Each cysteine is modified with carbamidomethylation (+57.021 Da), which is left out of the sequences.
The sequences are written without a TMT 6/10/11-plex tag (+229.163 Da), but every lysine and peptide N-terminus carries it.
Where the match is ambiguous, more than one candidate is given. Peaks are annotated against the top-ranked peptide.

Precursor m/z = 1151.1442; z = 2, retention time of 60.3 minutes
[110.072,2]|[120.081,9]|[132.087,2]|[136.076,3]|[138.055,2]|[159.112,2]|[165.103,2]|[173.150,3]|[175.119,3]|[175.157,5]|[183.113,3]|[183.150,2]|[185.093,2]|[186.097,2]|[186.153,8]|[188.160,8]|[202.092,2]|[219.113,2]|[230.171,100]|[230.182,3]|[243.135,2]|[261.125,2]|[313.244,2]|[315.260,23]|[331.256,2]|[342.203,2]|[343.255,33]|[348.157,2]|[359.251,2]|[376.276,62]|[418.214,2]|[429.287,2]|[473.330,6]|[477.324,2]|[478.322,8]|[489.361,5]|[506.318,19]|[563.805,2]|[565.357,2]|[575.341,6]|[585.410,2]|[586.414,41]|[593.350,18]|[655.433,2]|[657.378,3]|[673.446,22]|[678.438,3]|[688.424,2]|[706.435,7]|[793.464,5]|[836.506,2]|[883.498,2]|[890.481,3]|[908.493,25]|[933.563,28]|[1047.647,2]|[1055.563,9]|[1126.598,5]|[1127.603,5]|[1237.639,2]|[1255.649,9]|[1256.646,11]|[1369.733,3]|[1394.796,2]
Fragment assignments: 230.171 = cleaved tag, 376.276 = y1, 586.414 = y3, 343.255 = b1, 933.563 = y6, 908.493 = b6, 315.260 = a1, 673.446 = y4, 506.318 = b2, 593.350 = b3, 1256.646 = b9 isotope, 1255.649 = b9, 1055.563 = b7, 120.081 = Imm-F, 478.322 = a2, 706.435 = b4, 575.341 = b3-H2O, 489.361 = y2, 793.464 = b5, 1127.603 = b8 isotope, 1126.598 = b8, 678.438 = a4, 136.076 = Imm-Y, 890.481 = b6-H2O, 688.424 = b4-H2O, 1237.639 = b9-H2O, 243.135 = internal EL, 348.157 = internal FAE, 836.506 = y5, 655.433 = y4-H2O, 565.357 = a3, 219.113 = internal FA, 359.251 = y1-NH3, 261.125 = internal PY, 185.093 = internal SP
ID: LYSLSDFAELPYSPLK
Confidence: 0.99
Other contenders: none found
Precursor error: +1.2 ppm | Intensity explained: 86% | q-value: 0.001 | Organism: Mus musculus | Stretches of unproven order: none

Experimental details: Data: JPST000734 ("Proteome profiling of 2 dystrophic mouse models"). Species of origin: Mus musculus. Conditions of this sample: strain: C57BL/6 background; material: tibialis anterior muscle; health: mixed: healthy and Duchenne muscular dystrophy models; time: 16 weeks of age; multiplexed genotypes: wild type, mdx, mdx52 (3 mice each); fraction: IEF fraction 41. Digest: trypsin. Run on Q Exactive, fragmented with HCD.